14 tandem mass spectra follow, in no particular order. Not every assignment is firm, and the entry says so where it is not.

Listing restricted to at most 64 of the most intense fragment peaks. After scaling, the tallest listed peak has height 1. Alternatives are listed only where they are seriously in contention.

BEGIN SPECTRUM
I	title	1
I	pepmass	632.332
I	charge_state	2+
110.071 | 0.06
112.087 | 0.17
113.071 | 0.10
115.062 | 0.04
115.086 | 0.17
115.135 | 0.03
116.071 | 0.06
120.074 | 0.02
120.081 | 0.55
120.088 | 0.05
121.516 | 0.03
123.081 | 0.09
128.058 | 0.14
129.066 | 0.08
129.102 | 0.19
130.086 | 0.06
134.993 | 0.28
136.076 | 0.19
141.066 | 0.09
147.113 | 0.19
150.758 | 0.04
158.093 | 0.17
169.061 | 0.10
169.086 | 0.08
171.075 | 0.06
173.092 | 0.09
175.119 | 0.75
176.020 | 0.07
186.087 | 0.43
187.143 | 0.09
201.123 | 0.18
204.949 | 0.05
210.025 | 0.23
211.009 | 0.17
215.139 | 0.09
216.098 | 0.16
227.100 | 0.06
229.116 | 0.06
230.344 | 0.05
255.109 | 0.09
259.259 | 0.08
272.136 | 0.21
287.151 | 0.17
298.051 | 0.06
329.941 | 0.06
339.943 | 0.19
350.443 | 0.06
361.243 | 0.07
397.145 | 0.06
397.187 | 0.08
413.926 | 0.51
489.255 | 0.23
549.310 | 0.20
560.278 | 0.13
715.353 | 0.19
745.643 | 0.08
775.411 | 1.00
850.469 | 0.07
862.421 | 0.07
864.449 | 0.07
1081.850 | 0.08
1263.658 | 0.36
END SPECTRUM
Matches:
1. ANFRPEFLNR [secure]
Elemental formula: C57H86N18O15
Order not fixed by the main ion series: A1-N2, F3-R4, P5-E6, L8-N9
Assignments:
m/z 775.41: y6
m/z 175.12: y1
m/z 120.08: imm F
m/z 186.09: b2
m/z 1263.66: precursor
m/z 489.26: b4
m/z 272.14: y2-NH3
m/z 549.31: y4
m/z 715.35: b6
m/z 158.09: a2
m/z 112.09: imm R-NH3
m/z 169.06: b2-NH3
m/z 862.42: b7
m/z 227.10: internal PE

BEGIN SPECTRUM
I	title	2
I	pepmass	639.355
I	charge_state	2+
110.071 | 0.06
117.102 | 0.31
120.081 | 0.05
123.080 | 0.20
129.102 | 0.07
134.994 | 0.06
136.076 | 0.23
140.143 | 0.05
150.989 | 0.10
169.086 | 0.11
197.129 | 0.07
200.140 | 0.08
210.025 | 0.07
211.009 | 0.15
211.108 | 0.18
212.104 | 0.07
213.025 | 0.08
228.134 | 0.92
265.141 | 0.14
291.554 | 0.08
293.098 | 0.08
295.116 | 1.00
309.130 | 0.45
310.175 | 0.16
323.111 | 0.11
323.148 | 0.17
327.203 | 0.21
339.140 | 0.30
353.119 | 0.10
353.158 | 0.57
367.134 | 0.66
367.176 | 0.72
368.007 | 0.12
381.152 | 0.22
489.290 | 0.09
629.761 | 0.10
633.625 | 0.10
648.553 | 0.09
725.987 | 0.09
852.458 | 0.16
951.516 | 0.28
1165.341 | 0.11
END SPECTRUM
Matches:
1. VQVVLSQDVYK [probable]
Elemental formula: C58H96N14O18
Order not fixed by the main ion series: V1-Q2, V4-V9, Y10-K11
Assignments:
m/z 228.13: b2
m/z 951.52: y8
m/z 136.08: imm Y
m/z 327.20: b3
m/z 211.11: b2-NH3
m/z 310.18: y2
m/z 200.14: a2
m/z 129.10: y1-H2O

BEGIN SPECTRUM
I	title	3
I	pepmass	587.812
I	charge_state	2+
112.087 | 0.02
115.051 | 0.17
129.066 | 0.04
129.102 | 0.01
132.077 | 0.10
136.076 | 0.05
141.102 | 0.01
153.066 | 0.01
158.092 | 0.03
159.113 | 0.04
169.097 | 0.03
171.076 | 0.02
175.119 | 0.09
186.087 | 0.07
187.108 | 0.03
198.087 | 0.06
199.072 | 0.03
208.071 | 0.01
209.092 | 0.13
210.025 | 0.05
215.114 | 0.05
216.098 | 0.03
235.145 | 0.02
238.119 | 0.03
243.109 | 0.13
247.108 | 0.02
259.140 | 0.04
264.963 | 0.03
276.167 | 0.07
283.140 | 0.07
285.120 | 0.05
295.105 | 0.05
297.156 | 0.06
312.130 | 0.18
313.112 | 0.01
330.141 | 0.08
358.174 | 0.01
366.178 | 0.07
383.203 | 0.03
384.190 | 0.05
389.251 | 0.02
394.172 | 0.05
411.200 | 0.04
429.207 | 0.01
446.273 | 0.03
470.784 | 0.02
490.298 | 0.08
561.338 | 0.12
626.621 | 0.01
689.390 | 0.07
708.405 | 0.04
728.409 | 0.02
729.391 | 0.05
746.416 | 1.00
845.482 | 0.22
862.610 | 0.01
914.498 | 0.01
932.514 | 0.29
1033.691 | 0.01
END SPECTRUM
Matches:
1. GGQSVGQATLTR [secure]
Elemental formula: C47H83N17O18
Order not fixed by the main ion series: none
Assignments:
m/z 746.42: y7
m/z 932.51: y9
m/z 845.48: y8
m/z 312.13: b4-H2O
m/z 115.05: b2
m/z 243.11: b3
m/z 561.34: y5
m/z 175.12: y1
m/z 490.30: y4
m/z 330.14: b4
m/z 186.09: internal GQ
m/z 689.39: y6
m/z 276.17: y2
m/z 198.09: internal QS-H2O
m/z 215.11: a3
m/z 729.39: y7-NH3
m/z 159.11: internal SV-CO
m/z 411.20: b5-H2O
m/z 259.14: y2-NH3
m/z 187.11: internal SV
m/z 216.10: internal QS
m/z 169.10: internal SV-H2O
m/z 158.09: y1-NH3
m/z 389.25: y3
m/z 112.09: imm R-NH3
m/z 728.41: y7-H2O
m/z 313.11: b4-NH3
m/z 358.17: internal GQAT
m/z 914.50: y9-H2O
m/z 429.21: b5

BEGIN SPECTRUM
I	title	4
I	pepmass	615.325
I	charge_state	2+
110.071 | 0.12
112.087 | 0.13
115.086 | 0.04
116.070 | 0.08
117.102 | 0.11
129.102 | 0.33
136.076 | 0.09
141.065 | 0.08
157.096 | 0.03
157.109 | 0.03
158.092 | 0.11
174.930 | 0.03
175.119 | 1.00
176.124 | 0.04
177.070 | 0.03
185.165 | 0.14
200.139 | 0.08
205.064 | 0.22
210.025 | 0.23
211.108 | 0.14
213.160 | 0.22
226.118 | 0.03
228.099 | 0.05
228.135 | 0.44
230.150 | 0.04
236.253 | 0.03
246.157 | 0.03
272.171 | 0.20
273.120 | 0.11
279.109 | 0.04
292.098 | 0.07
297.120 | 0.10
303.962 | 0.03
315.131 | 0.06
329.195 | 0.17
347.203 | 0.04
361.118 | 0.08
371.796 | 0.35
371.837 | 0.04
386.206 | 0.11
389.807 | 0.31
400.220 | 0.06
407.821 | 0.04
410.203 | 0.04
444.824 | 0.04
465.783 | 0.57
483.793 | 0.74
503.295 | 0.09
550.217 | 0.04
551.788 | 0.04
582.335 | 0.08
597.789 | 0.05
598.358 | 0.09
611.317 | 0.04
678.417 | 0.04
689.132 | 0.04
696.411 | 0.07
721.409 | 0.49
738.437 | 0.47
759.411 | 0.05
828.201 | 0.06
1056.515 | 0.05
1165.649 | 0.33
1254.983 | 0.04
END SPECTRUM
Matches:
1. M[+15.9949]GSSIPGVRPGR [probable]
Elemental formula: C50H88N18O16S
Order not fixed by the main ion series: M1-G2, S4-I5, P6-R9, P10-G11
Assignments:
m/z 175.12: y1
m/z 721.41: y7-NH3
m/z 738.44: y7
m/z 205.06: b2
m/z 329.20: y3
m/z 112.09: imm R-NH3
m/z 158.09: y1-NH3
m/z 141.07: b2-CH4SO
m/z 361.12: b4-H2O
m/z 292.10: b3
m/z 315.13: b4-CH4SO
m/z 228.10: b3-CH4SO
m/z 176.12: y1 13C
m/z 177.07: a2
m/z 157.11: y1-H2O

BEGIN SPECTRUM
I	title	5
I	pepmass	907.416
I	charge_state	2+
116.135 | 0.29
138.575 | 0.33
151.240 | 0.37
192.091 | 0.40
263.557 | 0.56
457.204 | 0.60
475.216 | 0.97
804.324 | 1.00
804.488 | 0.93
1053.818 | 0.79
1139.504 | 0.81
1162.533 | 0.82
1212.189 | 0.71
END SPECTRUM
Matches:
1. SSQTAISSGQTM[+15.9949]DETVR [uncertain]
Assignments:
m/z 475.22: b5
m/z 1162.53: y11-CH4SO
m/z 1139.50: y10
m/z 457.20: b5-H2O

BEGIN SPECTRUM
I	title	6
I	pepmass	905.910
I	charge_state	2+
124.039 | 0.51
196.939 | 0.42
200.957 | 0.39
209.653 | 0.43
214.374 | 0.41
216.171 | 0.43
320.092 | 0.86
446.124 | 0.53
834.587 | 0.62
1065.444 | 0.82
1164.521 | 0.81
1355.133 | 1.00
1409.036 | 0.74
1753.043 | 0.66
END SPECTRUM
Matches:
1. GM[+15.9949]DITIVTSANSDEEGR [uncertain]
Assignments:
m/z 320.09: b3
m/z 1065.44: y10
m/z 1164.52: y11

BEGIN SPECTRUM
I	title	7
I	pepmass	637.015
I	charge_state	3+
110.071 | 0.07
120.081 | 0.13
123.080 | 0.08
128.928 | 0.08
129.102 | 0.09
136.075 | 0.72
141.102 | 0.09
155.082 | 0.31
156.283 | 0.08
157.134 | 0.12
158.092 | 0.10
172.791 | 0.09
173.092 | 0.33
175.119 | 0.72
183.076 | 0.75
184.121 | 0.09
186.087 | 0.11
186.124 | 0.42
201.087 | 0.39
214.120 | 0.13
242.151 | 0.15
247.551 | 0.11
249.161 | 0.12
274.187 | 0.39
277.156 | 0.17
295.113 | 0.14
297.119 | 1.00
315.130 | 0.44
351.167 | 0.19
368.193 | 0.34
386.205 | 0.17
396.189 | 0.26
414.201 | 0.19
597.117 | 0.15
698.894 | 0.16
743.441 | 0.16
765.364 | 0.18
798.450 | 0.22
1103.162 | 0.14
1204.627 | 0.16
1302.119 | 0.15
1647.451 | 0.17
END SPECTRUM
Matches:
1. EANVVAAQATRPGIQEVR [probable]
Elemental formula: C80H137N27O27
Order not fixed by the main ion series: E1-A2, A6-R11, P12-E16
Assignments:
m/z 297.12: b3-H2O
m/z 183.08: b2-H2O
m/z 175.12: y1
m/z 315.13: b3
m/z 186.12: internal NV-CO
m/z 274.19: y2
m/z 201.09: b2
m/z 173.09: a2
m/z 155.08: internal PG
m/z 396.19: b4-H2O
m/z 798.45: y7
m/z 414.20: b4
m/z 386.21: y3-NH3
m/z 698.89: y13++
m/z 242.15: internal IQ
m/z 214.12: internal NV
m/z 186.09: internal AN
m/z 158.09: y1-NH3

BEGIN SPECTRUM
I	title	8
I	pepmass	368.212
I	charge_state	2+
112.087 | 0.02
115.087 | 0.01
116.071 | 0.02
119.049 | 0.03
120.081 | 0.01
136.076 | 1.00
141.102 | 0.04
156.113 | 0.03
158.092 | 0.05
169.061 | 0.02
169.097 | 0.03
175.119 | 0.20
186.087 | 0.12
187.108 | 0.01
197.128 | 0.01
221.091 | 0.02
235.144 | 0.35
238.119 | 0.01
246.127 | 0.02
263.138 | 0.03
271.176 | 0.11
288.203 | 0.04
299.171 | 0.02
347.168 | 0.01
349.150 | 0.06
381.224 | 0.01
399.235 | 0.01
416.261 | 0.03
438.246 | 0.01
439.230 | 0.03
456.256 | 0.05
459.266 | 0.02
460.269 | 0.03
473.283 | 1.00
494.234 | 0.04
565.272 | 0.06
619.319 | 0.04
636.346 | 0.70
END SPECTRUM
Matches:
1. YVGALGR [uncertain]
2. VYGALGR [outside chance]
3. YVGAGLR [outside chance]
Assignments (first sequence):
m/z 136.08: imm Y
m/z 473.28: y5
m/z 235.14: a2
m/z 175.12: y1
m/z 158.09: y1-NH3
m/z 456.26: y5-NH3
m/z 416.26: y4
m/z 263.14: b2
m/z 299.17: internal GALG
m/z 112.09: imm R-NH3
m/z 399.24: y4-NH3

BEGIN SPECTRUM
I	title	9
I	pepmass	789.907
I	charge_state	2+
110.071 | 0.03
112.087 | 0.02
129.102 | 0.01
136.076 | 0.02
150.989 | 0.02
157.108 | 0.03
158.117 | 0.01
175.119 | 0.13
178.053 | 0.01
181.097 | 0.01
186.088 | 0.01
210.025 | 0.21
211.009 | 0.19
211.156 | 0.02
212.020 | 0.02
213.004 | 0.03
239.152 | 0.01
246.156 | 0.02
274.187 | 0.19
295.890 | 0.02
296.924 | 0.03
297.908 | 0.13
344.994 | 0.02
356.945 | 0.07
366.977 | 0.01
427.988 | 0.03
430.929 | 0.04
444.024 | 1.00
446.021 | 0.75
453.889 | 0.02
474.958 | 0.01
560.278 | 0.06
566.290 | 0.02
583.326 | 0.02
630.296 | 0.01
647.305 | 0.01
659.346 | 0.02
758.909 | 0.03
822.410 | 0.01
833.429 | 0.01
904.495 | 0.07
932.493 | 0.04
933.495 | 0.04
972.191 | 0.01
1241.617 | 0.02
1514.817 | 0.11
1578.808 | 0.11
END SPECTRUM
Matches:
1. RVGGATYQVPM[+15.9949]EVR [probable]
Elemental formula: C67H111N21O21S
Order not fixed by the main ion series: R1-Q8, P10-E12
Assignments:
m/z 274.19: y2
m/z 175.12: y1
m/z 1578.81: precursor
m/z 904.50: a9
m/z 933.50: b9 13C
m/z 932.49: b9
m/z 157.11: y1-H2O
m/z 136.08: imm Y
m/z 112.09: imm R-NH3
m/z 1241.62: b12-CH4SO
m/z 239.15: b2-NH3
m/z 630.30: y5-NH3
m/z 833.43: b8

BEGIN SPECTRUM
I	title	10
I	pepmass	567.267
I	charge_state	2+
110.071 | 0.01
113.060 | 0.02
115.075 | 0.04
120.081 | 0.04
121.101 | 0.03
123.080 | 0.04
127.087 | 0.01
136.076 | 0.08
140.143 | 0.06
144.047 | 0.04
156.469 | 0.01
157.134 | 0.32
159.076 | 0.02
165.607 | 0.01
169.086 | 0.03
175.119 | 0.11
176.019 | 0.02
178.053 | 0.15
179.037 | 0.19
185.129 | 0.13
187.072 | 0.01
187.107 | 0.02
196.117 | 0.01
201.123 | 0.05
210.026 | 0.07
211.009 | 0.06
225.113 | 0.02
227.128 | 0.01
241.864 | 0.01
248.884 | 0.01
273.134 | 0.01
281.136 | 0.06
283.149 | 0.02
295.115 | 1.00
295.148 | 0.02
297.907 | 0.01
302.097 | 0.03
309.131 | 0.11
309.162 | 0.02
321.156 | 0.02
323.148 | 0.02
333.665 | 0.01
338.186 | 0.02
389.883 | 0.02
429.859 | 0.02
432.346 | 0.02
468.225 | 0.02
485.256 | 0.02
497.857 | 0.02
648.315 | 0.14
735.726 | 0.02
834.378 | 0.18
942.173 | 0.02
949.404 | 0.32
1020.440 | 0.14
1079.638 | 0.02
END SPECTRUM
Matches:
1. LADGEYFYR [secure]
Elemental formula: C53H72N12O16
Order not fixed by the main ion series: G4-E5
Assignments:
m/z 949.40: y7
m/z 157.13: a2
m/z 834.38: y6
m/z 648.32: y4
m/z 1020.44: y8
m/z 185.13: b2
m/z 175.12: y1
m/z 136.08: imm Y
m/z 120.08: imm F
m/z 302.10: internal DGE
m/z 321.16: y2-NH3
m/z 338.19: y2
m/z 468.23: y3-NH3
m/z 485.26: y3

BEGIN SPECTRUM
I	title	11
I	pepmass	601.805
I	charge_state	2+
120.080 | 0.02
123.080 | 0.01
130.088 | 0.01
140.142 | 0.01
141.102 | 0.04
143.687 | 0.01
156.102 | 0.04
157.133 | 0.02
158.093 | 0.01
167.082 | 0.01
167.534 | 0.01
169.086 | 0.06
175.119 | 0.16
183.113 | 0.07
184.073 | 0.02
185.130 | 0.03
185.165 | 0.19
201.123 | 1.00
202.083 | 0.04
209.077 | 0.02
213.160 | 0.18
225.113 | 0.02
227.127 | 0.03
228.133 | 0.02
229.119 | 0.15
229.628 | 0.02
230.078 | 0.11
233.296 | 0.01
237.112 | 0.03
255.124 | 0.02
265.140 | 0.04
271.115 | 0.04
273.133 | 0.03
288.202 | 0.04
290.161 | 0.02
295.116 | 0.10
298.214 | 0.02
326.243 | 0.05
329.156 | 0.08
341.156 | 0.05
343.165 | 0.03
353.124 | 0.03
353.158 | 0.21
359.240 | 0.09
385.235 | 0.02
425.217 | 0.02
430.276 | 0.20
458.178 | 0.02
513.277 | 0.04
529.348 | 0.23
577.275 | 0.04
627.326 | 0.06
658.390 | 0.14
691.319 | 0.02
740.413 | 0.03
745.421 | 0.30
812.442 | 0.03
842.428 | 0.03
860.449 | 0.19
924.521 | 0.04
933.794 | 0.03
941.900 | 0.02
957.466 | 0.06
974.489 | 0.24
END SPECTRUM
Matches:
1. DLNDSEVAALR [secure]
Elemental formula: C49H83N15O20
Order not fixed by the main ion series: D1-L2
Assignments:
m/z 201.12: a2
m/z 745.42: y7
m/z 974.49: y9
m/z 529.35: y5
m/z 430.28: y4
m/z 860.45: y8
m/z 175.12: y1
m/z 229.12: b2
m/z 658.39: y6
m/z 230.08: internal ND
m/z 359.24: y3
m/z 957.47: y9-NH3
m/z 202.08: internal ND-CO
m/z 288.20: y2
m/z 343.17: b3
m/z 185.13: internal AL
m/z 842.43: y8-H2O
m/z 228.13: internal LN
m/z 157.13: internal AL-CO
m/z 158.09: y1-NH3

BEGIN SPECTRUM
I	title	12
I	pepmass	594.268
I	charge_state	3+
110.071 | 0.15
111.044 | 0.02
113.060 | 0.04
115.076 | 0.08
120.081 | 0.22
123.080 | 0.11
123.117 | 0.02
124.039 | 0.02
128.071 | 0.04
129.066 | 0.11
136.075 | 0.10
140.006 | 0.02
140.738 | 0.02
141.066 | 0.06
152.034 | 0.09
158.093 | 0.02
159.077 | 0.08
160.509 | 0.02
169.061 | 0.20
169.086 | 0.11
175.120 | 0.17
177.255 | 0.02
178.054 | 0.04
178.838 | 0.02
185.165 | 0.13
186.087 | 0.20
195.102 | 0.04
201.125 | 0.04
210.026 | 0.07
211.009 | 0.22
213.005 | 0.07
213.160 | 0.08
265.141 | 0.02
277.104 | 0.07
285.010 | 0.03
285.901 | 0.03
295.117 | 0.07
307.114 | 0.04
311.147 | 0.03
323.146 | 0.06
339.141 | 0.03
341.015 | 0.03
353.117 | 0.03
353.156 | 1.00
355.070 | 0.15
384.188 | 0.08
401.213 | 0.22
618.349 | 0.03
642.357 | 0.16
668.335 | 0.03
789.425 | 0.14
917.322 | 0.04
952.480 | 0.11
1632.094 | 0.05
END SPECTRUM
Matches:
1. GQEFDDHYFGAIPER [probable]
Elemental formula: C80H109N21O26
Order not fixed by the main ion series: G1-Q2, E3-H7, G10-I12, P13-E14
Assignments:
m/z 401.21: y3
m/z 120.08: imm F
m/z 186.09: b2
m/z 169.06: b2-NH3
m/z 175.12: y1
m/z 642.36: y6
m/z 110.07: imm H
m/z 789.43: y7
m/z 952.48: y8
m/z 136.08: imm Y
m/z 384.19: y3-NH3
m/z 158.09: a2

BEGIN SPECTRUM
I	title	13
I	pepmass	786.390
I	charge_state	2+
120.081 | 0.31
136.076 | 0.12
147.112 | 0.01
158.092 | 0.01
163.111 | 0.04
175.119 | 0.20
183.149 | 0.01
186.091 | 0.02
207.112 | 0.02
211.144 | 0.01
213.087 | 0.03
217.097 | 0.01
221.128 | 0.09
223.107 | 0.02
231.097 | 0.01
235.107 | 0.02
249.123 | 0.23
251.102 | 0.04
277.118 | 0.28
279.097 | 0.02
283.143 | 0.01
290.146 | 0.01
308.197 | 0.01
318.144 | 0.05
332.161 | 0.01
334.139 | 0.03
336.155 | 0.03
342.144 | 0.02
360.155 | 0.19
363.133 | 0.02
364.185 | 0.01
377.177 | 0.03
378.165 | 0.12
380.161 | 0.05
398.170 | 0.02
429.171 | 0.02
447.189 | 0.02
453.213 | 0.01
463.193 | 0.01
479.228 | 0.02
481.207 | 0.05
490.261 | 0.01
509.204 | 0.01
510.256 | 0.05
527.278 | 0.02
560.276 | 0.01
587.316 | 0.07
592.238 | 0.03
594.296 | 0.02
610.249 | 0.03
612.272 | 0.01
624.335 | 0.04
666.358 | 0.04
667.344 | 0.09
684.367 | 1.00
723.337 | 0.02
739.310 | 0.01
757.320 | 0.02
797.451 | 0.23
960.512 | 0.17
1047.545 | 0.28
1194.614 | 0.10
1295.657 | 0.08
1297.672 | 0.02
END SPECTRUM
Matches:
1. FETFSYLPPLSDR [secure]
Elemental formula: C74H106N16O22
Order not fixed by the main ion series: F1-E2
Assignments:
m/z 684.37: y6
m/z 120.08: imm F
m/z 1047.55: y9
m/z 277.12: b2
m/z 249.12: a2
m/z 797.45: y7
m/z 175.12: y1
m/z 360.16: b3-H2O
m/z 960.51: y8
m/z 378.17: b3
m/z 136.08: imm Y
m/z 1194.61: y10
m/z 667.34: y6-NH3
m/z 1295.66: y11
m/z 587.32: y5
m/z 380.16: internal FSY-H2O
m/z 318.14: internal TFS-H2O
m/z 510.26: internal PPLSD
m/z 666.36: y6-H2O
m/z 251.10: internal SY
m/z 336.16: internal TFS
m/z 377.18: y3
m/z 213.09: internal ET-H2O
m/z 235.11: internal FS
m/z 223.11: internal SY-CO
m/z 757.32: b6-H2O
m/z 207.11: internal FS-CO
m/z 398.17: internal FSY
m/z 308.20: internal LPP
m/z 183.15: internal LP-CO
m/z 364.19: internal SYL
m/z 290.15: y2
m/z 231.10: internal ET
m/z 217.10: internal FS-H2O
m/z 158.09: y1-NH3
m/z 211.14: internal LP
m/z 490.26: y4

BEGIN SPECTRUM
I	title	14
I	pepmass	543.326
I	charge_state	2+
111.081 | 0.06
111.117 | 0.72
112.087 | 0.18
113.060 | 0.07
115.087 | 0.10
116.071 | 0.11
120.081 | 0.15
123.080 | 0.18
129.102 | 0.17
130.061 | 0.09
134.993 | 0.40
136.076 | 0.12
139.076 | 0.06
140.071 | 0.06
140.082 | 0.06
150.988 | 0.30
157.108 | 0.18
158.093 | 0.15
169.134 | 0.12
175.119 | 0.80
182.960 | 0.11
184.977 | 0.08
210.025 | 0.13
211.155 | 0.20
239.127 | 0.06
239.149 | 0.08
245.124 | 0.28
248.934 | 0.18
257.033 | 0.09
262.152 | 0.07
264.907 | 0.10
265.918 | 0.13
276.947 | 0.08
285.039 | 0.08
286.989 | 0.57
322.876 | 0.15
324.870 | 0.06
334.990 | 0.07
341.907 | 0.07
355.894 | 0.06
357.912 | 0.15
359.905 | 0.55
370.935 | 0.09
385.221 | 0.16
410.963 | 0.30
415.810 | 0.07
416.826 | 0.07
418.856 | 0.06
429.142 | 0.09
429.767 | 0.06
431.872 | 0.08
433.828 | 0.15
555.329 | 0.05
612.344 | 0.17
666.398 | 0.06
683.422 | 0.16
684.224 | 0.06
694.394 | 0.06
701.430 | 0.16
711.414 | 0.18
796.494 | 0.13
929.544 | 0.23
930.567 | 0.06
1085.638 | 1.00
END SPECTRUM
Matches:
1. RVEGIGVISR [secure]
Elemental formula: C46H84N16O14
Order not fixed by the main ion series: V2-E3, G4-I5
Assignments:
m/z 1085.64: precursor
m/z 175.12: y1
m/z 245.12: y2-NH3
m/z 929.54: y9
m/z 711.41: b7
m/z 112.09: imm R-NH3
m/z 157.11: y1-H2O
m/z 612.34: b6
m/z 385.22: b3
m/z 683.42: y7-H2O
m/z 701.43: y7
m/z 158.09: y1-NH3
m/z 239.15: b2-NH3
m/z 262.15: y2
m/z 694.39: b7-NH3
m/z 555.33: b5

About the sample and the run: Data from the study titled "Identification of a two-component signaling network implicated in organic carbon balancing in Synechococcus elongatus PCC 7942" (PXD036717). Species: Synechococcus elongatus PCC 7942 = FACHB-805. The study looks for two-component signaling proteins in Synechococcus elongatus PCC 7942 that may sense sugar or energy status, using a strain engineered to export sucrose (CscB-SPS). Proximity labeling with APEX2 fused to RpaA, CikB, ManS or NblS mapped the protein interactors of each factor against the parent strain without the fusion. The runs here are combined search outputs for each bait-versus-control comparison. The proteins underwent trypsin digestion. Instrument of acquisition: Q Exactive. Note that fragments of known charge are reported as if singly charged.